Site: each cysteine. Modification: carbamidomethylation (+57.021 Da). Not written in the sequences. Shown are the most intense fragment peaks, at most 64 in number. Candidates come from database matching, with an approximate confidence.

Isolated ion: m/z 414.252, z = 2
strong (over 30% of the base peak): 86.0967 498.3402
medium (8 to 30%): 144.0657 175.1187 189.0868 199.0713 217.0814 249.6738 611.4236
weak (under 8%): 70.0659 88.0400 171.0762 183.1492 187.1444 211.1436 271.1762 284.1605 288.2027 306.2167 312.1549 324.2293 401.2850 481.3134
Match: DTLPLLR (0.99)
Modified residues: none
Calculated mass: 826.4913 Da
Share of listed intensity explained: 94%
Bonds covered: 5 of 6
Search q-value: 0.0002
Taxon: Sordaria macrospora
Precursor neutral mass: 826.489 Da
Peak assignments: y1 175.1187, y2 288.2027, y3 401.2850, y4 498.3402, y4(2+) 249.6738, y5 611.4236, y5(2+) 306.2167, b2 217.0814, y2-NH3 271.1762, y4-NH3 481.3134, b2-H2O 199.0713, b3-H2O 312.1549, a1 88.0400, a2 189.0868, internal LP-CO 183.1492, internal LP 211.1436, internal LPL 324.2293, imm. P 70.0659, imm. L/I 86.0967

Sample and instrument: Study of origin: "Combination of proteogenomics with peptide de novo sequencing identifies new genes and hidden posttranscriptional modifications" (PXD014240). Species: Sordaria macrospora. Sample details: strain: R19027 (wild type); genotype: wild type; genome: PRJNA391581; material: mycelium; time: 7 days; medium: BMM liquid medium; method: trypsin digestion, pH 8. The proteins underwent trypsin digestion.